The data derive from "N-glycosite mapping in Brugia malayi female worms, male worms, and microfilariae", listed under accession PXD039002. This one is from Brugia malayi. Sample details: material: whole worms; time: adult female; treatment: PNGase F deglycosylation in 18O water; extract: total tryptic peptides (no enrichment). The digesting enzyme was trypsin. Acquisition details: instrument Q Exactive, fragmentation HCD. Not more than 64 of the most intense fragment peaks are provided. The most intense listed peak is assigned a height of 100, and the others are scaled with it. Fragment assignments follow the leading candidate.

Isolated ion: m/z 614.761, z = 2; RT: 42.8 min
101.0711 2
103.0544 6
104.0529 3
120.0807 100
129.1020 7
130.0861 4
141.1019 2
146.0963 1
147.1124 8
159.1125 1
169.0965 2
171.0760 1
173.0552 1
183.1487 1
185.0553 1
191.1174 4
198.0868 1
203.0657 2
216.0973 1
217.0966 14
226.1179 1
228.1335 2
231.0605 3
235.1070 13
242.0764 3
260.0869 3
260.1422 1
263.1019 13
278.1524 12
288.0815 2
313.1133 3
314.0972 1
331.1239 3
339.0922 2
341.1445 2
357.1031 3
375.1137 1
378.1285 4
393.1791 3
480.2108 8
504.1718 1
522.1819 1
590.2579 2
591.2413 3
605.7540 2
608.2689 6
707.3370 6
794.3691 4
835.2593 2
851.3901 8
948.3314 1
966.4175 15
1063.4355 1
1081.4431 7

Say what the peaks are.
101.0711  imm(Q)
104.0529  imm(M)
120.0807  imm(F)
129.1020  y1-H2O
130.0861  y1-NH3
147.1124  y1
173.0552  int DG
185.0553  int SD-H2O
198.0868  int QS-H2O
203.0657  int SD
216.0973  int QS
228.1335  int VQ
231.0605  int DD
235.1070  a2
242.0764  int DGS-H2O
260.0869  int DGS
260.1422  y2-H2O
263.1019  b2
278.1524  y2
288.0815  int DDG
313.1133  int QSD-H2O
331.1239  int QSD
375.1137  int DDGS
378.1285  b3
393.1791  y3
480.2108  y4
504.1718  b5-H2O
522.1819  b5
590.2579  y5-H2O
591.2413  y5-NH3
605.7540  precursor-H2O(2+)
608.2689  y5
707.3370  y6
794.3691  y7
851.3901  y8
966.4175  y9
1063.4355  y10-H2O
1081.4431  y10

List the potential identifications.
#1 FDDGSVQSDMK, 99%

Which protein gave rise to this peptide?
Heat shock 70 kDa protein (HSP70, P27541), residues 77 to 87 (shared; other genes: 1).

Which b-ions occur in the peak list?
b2, b3 and b5.

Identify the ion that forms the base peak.
m/z 120.0807 is identified as imm(F), representing the immonium ion of phenylalanine.